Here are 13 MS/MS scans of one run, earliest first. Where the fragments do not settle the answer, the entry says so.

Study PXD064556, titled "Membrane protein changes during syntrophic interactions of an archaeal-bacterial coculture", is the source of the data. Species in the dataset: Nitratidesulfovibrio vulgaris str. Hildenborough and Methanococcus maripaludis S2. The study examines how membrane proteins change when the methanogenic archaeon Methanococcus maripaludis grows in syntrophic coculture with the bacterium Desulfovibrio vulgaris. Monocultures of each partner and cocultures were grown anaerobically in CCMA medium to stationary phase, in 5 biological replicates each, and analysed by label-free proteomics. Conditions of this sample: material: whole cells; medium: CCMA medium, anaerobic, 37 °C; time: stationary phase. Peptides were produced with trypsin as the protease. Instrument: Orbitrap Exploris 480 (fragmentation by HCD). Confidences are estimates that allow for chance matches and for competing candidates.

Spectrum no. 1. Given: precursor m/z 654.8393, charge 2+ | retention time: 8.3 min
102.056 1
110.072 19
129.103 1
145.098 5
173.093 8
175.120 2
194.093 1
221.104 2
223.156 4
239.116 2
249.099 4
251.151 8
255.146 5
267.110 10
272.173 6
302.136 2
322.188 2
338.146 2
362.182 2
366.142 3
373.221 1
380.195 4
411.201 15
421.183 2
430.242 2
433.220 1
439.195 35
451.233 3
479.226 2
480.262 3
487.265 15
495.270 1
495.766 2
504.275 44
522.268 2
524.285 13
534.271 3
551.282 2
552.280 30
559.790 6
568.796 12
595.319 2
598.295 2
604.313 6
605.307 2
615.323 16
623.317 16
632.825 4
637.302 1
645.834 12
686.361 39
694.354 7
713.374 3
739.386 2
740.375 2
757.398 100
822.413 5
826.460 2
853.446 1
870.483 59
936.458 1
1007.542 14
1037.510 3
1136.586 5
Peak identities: y1 (175.120) | y2 (272.173) | y3 (373.221) | y4 (430.242) | y5 (487.265) | y6 (615.323) | y7 (686.361) | y8 (757.398) | y9 (870.483) | y10 (1007.542) | y10^2+ (504.275) | y11 (1136.586) | y11^2+ (568.796) | y12^2+ (604.313) | b2 (173.093) | b3 (302.136) | b4 (439.195) | b5 (552.280) | b6 (623.317) | b7 (694.354) | b8 (822.413) | b10 (936.458) | b11 (1037.510) | y2-17 (255.146) | y6-17 (598.295) | y8-18 (739.386) | y8-17 (740.375) | y10-18^2+ (495.270) | y10-17^2+ (495.766) | y11-18^2+ (559.790) | b4-18 (421.183) | b5-18 (534.271) | b6-18 (605.307) | a2 (145.098) | a4 (411.201) | a5 (524.285) | a6 (595.319) | parent-18^2+ (645.834) | HL-28 internal (223.156) | EH-28 internal (239.116) | EH-18 internal (249.099) | HL internal (251.151) | EH internal (267.110) | HLA internal (322.188) | AEH internal (338.146) | EHL-18 internal (362.182) | EHL internal (380.195) | AEHL internal (451.233) | E immonium (102.056) | H immonium (110.072)
Candidate peptides:
1. TAEHLAAQGGTPR | 0.99
Monoisotopic mass: 1307.6582 Da | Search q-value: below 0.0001 | Order taken from the database: none

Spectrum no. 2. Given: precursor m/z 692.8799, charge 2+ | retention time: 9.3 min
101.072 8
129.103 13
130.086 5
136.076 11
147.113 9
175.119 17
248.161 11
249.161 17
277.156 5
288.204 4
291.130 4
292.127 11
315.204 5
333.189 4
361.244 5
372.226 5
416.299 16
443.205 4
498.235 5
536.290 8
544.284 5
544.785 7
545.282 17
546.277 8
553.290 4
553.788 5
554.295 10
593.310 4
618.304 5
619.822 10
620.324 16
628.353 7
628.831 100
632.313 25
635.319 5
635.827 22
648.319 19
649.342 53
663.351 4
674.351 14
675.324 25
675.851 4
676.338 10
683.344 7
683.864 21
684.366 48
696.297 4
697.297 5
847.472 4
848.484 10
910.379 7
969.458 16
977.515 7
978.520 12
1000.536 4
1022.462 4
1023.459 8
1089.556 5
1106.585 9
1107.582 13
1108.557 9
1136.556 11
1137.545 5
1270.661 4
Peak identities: y1 (147.113) | y3 (416.299) | y8 (1000.536) | b8 (969.458) | b10^2+ (619.822) | y1-18 (129.103) | y1-17 (130.086) | parent-17^2+ (684.366) | b10^2+ isotope (620.324)
Candidate peptides:
1. RVEGHNFEIRK | 0.90
Monoisotopic mass: 1383.7371 Da | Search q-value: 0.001 | Order taken from the database: R1-E3, G4-E8, I9-R10

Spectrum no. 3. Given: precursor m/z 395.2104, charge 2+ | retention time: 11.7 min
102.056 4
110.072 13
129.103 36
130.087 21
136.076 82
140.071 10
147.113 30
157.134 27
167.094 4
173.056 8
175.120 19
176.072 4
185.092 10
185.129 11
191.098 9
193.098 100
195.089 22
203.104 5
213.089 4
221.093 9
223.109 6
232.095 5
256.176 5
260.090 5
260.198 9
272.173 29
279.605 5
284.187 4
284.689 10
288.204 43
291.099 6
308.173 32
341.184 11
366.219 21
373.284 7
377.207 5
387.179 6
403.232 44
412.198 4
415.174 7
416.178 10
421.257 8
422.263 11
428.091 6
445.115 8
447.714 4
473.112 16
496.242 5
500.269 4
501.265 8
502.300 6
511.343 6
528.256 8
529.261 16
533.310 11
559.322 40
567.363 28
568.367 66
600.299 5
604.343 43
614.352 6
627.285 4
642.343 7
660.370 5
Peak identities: y1 (175.120) | y2 (288.204) | y3 (403.232) | y4 (502.300) | y5 (559.322) | y6 (660.370) | b2-18 (213.089) | a1 (102.056) | a2 (203.104)
Candidate peptides:
1. ETGVDIR | 0.99
Monoisotopic mass: 788.4028 Da | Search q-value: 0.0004 | Order taken from the database: none

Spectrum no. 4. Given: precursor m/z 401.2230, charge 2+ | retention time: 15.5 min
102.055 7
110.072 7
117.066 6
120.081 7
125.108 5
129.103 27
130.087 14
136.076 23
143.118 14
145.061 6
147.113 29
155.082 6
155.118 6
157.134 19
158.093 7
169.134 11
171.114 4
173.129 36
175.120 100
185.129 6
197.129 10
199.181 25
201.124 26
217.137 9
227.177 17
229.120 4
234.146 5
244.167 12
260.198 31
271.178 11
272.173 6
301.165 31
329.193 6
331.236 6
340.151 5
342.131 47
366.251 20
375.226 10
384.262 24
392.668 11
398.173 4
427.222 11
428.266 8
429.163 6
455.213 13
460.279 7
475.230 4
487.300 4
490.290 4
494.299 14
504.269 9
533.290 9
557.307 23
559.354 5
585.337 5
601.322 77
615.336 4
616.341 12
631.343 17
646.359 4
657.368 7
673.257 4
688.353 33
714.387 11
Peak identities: y1 (147.113) | y2 (260.198) | y3 (375.226) | y4 (504.269) | y5 (601.322) | y5^2+ (301.165) | y6 (688.353) | b2 (201.124) | b4 (427.222) | y1-18 (129.103) | y1-17 (130.087) | a2 (173.129) | PED internal (342.131) | SPED internal (429.163) | PEDL internal (455.213) | E immonium (102.055)
Candidate peptides:
1. ISPEDLK | 0.75
2. LSPEDIK | 0.20

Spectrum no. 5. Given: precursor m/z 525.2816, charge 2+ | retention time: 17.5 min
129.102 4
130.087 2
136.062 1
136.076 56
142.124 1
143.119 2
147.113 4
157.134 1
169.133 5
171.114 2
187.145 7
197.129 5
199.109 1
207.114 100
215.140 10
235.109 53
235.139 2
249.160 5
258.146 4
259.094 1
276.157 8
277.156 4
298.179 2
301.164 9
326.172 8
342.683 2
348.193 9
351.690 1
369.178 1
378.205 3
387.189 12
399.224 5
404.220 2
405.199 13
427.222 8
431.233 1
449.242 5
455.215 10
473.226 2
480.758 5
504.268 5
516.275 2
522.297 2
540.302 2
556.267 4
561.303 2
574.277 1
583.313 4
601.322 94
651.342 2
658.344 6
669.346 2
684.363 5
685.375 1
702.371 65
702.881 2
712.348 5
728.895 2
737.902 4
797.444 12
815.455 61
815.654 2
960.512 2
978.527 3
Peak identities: y1 (147.113) | y2 (276.157) | y3 (405.199) | y4 (504.268) | y5 (601.322) | y5^2+ (301.164) | y6 (702.371) | y6^2+ (351.690) | y7 (815.455) | y8 (978.527) | b2 (235.109) | b3 (348.193) | b4 (449.242) | y1-18 (129.102) | y1-17 (130.087) | y2-18 (258.146) | y3-18 (387.189) | y5-18 (583.313) | y6-18 (684.363) | y6-18^2+ (342.683) | y7-18 (797.444) | y7-18^2+ (399.224) | y8-18 (960.512) | y8-18^2+ (480.758) | b4-18 (431.233) | a2 (207.114) | parent-18^2+ (516.275) | PV-28 internal (169.133) | TP-28 internal (171.114) | LT-28 internal (187.145) | PV internal (197.129) | TP internal (199.109) | LT internal (215.140) | YL-28 internal (249.160) | EE internal (259.094) | YL internal (277.156) | TPV internal (298.179) | PVE internal (326.172) | YLT internal (378.205) | TPVE internal (427.222) | PVEE internal (455.215) | Y immonium (136.076)
Candidate peptides:
1. AYLTPVEEK | 0.99
Monoisotopic mass: 1048.5441 Da | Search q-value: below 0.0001 | Order taken from the database: none

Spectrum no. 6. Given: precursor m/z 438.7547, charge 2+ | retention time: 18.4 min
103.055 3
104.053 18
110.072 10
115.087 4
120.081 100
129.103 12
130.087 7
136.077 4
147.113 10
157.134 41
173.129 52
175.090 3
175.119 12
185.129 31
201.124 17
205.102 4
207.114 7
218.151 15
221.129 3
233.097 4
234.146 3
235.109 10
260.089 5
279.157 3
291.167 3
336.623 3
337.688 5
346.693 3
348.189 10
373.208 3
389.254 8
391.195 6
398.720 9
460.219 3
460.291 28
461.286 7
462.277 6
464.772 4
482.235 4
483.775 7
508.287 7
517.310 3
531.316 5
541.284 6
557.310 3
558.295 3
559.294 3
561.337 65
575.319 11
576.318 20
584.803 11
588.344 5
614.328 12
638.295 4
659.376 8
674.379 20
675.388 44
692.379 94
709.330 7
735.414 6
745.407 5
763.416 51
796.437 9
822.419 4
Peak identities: y1 (175.119) | y3 (389.254) | y4 (460.291) | y5 (561.337) | y6 (692.379) | y6^2+ (346.693) | y7 (763.416) | b2 (185.129) | y6-18^2+ (337.688) | y7-18 (745.407) | y7-18^2+ (373.208) | a2 (157.134) | MT-28 internal (205.102) | MT internal (233.097) | M immonium (104.053)
Candidate peptides:
1. LAMTATIR | 0.99
Monoisotopic mass: 875.4899 Da | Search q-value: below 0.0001 | Order taken from the database: T6-I7

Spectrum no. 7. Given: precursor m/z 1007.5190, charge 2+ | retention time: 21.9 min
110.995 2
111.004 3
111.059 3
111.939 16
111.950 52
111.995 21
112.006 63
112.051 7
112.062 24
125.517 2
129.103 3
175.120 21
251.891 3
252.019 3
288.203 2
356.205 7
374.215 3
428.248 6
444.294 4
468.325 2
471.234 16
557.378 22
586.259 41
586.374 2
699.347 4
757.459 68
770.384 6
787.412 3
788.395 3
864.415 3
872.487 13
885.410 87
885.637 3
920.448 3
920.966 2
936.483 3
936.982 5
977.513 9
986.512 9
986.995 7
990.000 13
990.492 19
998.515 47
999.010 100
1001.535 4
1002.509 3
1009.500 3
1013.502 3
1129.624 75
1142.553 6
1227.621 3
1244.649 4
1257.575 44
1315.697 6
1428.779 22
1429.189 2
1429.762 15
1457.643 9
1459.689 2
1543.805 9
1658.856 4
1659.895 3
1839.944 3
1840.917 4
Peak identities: y1 (175.120) | y2 (288.203) | y4 (444.294) | y5 (557.378) | y7 (757.459) | y8 (872.487) | y9 (1001.535) | y10 (1129.624) | y11 (1244.649) | y12 (1315.697) | y13 (1428.779) | y14 (1543.805) | y17^2+ (936.483) | b4 (356.205) | b5 (471.234) | b6 (586.259) | b7 (699.347) | b8 (770.384) | b9 (885.410) | b10 (1013.502) | b11 (1142.553) | b12 (1257.575) | b14 (1457.643) | b18^2+ (920.448) | y11-17 (1227.621) | parent-18^2+ (998.515) | parent-17^2+ (999.010) | y17^2+ isotope (936.982)
Candidate peptides:
1. AAGRDDLADKEDAELGVIR | 0.99
Monoisotopic mass: 2013.0127 Da | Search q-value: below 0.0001 | Order taken from the database: G3-R4, A13-E14, G16-V17

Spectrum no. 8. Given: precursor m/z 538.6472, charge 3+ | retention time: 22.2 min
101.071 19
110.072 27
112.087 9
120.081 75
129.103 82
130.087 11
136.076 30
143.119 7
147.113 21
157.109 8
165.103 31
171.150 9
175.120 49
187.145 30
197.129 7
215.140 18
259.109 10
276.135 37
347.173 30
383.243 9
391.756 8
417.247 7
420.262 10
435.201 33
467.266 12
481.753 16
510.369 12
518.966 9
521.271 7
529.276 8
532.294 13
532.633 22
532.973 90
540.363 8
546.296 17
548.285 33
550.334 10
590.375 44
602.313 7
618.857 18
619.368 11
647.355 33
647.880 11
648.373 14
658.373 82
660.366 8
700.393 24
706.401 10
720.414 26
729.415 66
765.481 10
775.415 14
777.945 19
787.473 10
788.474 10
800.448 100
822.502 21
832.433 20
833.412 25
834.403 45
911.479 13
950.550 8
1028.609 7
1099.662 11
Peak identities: y1 (175.120) | y6^2+ (391.756) | y7^2+ (420.262) | y10^2+ (590.375) | y11^2+ (647.880) | y12^2+ (729.415) | b3 (435.201) | b4 (548.285) | b5 (647.355) | b6 (775.415) | b7 (832.433) | b9^2+ (529.276) | b12^2+ (720.414) | y1-18 (157.109) | y4-17 (540.363) | y6-17 (765.481) | y6-17^2+ (383.243) | y7-17 (822.502) | y8-17 (950.550) | b8-18 (911.479) | parent-17^3+ (532.973) | Q immonium (101.071) | R-17 immonium (112.087) | Y immonium (136.076)
Candidate peptides:
1. RYDIVQGPQLLRR | 0.99
Monoisotopic mass: 1612.9162 Da | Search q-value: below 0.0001 | Order taken from the database: P8-Q9, L10-R12

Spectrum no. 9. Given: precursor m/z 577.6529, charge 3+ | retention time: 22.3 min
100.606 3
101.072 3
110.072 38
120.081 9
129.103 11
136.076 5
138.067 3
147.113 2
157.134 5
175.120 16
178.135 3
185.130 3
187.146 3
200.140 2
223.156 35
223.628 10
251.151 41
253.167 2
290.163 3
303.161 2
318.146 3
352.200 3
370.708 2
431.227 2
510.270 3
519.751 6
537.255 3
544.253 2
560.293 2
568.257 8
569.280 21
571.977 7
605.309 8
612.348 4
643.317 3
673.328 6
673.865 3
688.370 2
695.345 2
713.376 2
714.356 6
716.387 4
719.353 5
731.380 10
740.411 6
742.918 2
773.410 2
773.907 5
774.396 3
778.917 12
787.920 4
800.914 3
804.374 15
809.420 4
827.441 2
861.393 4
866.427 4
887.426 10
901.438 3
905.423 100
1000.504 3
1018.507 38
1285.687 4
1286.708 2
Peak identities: y1 (175.120) | y3^2+ (223.628) | y6 (731.380) | y9^2+ (560.293) | y11^2+ (673.865) | y13^2+ (809.420) | b5 (612.348) | b6 (740.411) | b6^2+ (370.708) | b11 (1285.687) | b13^2+ (778.917) | y4-17 (544.253) | y5-17 (643.317) | y6-18 (713.376) | y6-17 (714.356) | y7-17 (827.441) | y13-17^2+ (800.914) | b2-17 (253.167) | parent-17^3+ (571.977) | Q immonium (101.072) | F immonium (120.081)
Candidate peptides:
1. LRDVQQFIAVDRDR | 0.99
Monoisotopic mass: 1729.9224 Da | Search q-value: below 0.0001 | Order taken from the database: R2-D3, V4-Q5, F7-I8, A9-D11, R12-D13
Further peaks fit a co-eluting peptide: HLTMYTFSR (2+), giving b2 (251.151) | b3 (352.200) | y4 (510.270) | y5 (673.328) | y6 (804.374) | y7 (905.423) | y8 (1018.507)

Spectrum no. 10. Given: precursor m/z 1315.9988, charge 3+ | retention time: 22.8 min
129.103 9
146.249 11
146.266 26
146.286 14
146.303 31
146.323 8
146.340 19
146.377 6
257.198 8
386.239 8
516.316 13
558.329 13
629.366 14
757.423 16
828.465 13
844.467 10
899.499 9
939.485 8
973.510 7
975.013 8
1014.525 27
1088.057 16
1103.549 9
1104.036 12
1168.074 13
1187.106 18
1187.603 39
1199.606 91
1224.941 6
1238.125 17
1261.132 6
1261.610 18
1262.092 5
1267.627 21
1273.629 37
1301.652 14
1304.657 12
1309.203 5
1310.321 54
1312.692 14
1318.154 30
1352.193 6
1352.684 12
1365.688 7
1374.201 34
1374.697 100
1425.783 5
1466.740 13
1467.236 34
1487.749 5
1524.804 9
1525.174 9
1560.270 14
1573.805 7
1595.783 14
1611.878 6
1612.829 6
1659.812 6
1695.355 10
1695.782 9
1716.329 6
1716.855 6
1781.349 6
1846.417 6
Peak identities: y4 (516.316) | y7 (844.467) | y8 (973.510) | y10 (1199.606) | y11 (1312.692) | y12 (1425.783) | y13 (1611.878) | y15^2+ (939.485) | y16^2+ (975.013) | y18^2+ (1088.057) | y20^2+ (1187.106) | y22^2+ (1301.652) | y23^2+ (1352.193) | y25^2+ (1466.740) | b2 (257.198) | b2^2+ (129.103) | b3 (386.239) | b5 (558.329) | b6 (629.366) | b7 (757.423) | b8 (828.465) | b9 (899.499) | b10 (1014.525) | b15 (1573.805) | b21^2+ (1103.549) | b22^2+ (1168.074) | b23^2+ (1261.132) | b25^2+ (1374.201) | b25-17^2+ (1365.688) | parent-17^3+ (1310.321) | y20^2+ isotope (1187.603) | y23^2+ isotope (1352.684) | b25^2+ isotope (1374.697) | y25^2+ isotope (1467.236)
Candidate peptides:
1. KKETAAQAADTQTQTPTPEAHEWLIPEEGRDQLQK | 0.99
Monoisotopic mass: 3944.9504 Da | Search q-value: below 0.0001 | Order taken from the database: T4-A5, T11-Q12, Q14-T15, P16-T17, P18-E19, P26-E27, G29-D31, Q32-K35

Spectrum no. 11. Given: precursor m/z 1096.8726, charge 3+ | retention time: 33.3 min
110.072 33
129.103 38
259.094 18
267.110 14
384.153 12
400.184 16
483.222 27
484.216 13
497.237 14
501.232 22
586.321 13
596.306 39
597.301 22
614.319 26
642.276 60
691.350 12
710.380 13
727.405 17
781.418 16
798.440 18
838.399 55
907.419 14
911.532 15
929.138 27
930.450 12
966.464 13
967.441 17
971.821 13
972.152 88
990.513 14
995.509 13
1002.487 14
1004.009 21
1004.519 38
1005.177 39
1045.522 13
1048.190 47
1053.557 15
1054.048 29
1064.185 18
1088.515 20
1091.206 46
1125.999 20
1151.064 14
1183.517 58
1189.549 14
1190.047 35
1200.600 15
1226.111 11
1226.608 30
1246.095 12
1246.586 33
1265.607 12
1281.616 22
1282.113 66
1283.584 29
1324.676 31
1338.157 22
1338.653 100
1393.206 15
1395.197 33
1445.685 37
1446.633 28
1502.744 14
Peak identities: y5 (642.276) | y7 (838.399) | y8 (967.441) | y8^2+ (484.216) | y10 (1183.517) | y20^2+ (1189.549) | y21^2+ (1246.095) | y22^2+ (1281.616) | y23^2+ (1338.157) | b4 (400.184) | b5 (501.232) | b6 (614.319) | b7 (727.405) | b8 (798.440) | b9 (911.532) | b18^2+ (1004.009) | b19^2+ (1053.557) | b22^2+ (1226.111) | y2-18 (259.094) | b5-18 (483.222) | b6-18 (596.306) | b6-17 (597.301) | b7-17 (710.380) | b8-17 (781.418) | b18-17^2+ (995.509) | a2 (129.103) | a6 (586.321) | parent-17^3+ (1091.206) | HE internal (267.110) | PVHEVE internal (691.350) | H immonium (110.072) | b18^2+ isotope (1004.519) | y20^2+ isotope (1190.047) | b22^2+ isotope (1226.608) | y21^2+ isotope (1246.586)
Candidate peptides:
1. VGENTILAIKSDVEMDKYVSEEPVHEVEE | 0.90
Monoisotopic mass: 3287.5755 Da | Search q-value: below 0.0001 | Order taken from the database: V1-N4, K10-Y18, S20-E21, P23-V24, H25-E29

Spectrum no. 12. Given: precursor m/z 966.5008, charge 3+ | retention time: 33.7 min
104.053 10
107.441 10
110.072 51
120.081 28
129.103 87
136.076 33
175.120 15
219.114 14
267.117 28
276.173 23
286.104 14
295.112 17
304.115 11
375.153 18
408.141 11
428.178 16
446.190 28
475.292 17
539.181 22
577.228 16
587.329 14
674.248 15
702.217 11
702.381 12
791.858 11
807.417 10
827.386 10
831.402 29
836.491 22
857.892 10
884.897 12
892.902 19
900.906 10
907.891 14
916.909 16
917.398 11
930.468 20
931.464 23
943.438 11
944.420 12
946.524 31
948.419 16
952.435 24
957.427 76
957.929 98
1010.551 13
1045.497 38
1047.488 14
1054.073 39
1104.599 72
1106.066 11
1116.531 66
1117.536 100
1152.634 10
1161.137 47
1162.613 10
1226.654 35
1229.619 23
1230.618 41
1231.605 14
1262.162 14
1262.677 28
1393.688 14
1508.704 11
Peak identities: y4 (475.292) | y14^2+ (836.491) | y16^2+ (946.524) | y17^2+ (1010.551) | y18^2+ (1054.073) | y19^2+ (1104.599) | y20^2+ (1161.137) | y21^2+ (1226.654) | y22^2+ (1262.162) | b3 (304.115) | b4 (375.153) | b5 (446.190) | b6 (577.228) | y1-18 (129.103) | y20-17^2+ (1152.634) | b3-18 (286.104) | b5-18 (428.178) | M immonium (104.053) | F immonium (120.081) | Y immonium (136.076)
Candidate peptides:
1. SSEAAMLTSQGYPLLFNREVIDKAEK | 0.90
Monoisotopic mass: 2896.4641 Da | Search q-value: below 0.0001 | Order taken from the database: S1-E3, G11-Y12, P13-D22, K23-K26
Further peaks fit a co-eluting peptide: YMEDYIADVEDNGQLR (2+), giving y1 (175.120) | b2 (295.112) | b4 (539.181) | y5 (587.329) | y7 (831.402) | y8 (930.468) | y9 (1045.497) | y10 (1116.531) | y11 (1229.619)

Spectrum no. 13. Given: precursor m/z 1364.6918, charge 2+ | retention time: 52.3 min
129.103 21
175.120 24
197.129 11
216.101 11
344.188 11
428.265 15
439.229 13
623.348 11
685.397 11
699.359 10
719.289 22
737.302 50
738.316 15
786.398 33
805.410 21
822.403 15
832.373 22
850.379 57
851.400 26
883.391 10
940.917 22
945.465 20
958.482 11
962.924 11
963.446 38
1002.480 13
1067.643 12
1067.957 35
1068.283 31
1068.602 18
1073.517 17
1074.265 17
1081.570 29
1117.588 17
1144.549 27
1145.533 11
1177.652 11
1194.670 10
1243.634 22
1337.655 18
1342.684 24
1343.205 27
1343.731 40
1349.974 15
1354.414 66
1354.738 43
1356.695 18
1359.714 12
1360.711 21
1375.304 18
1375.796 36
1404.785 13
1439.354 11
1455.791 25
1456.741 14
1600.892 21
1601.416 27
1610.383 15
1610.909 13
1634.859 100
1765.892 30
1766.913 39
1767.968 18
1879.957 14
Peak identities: y1 (175.120) | y3 (439.229) | y5 (623.348) | y10 (1081.570) | y11 (1194.670) | y15 (1634.859) | y16 (1765.892) | b6 (737.302) | b7 (850.379) | b6-18 (719.289) | b7-18 (832.373) | b8-18 (945.465)
Candidate peptides:
1. IDDYTELLMPDDLLSGNSILAYTR | 0.90
Monoisotopic mass: 2727.3313 Da | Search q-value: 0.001 | Order taken from the database: I1-E6, P10-L13, S15-I19, L20-A21, Y22-T23
Further peaks fit a co-eluting peptide: NMITGAAQMDGAIIVVAATDGPMPQTR (2+), giving y7 (786.398) | y9 (1002.480) | y10 (1073.517) | y11 (1144.549) | y13 (1342.684)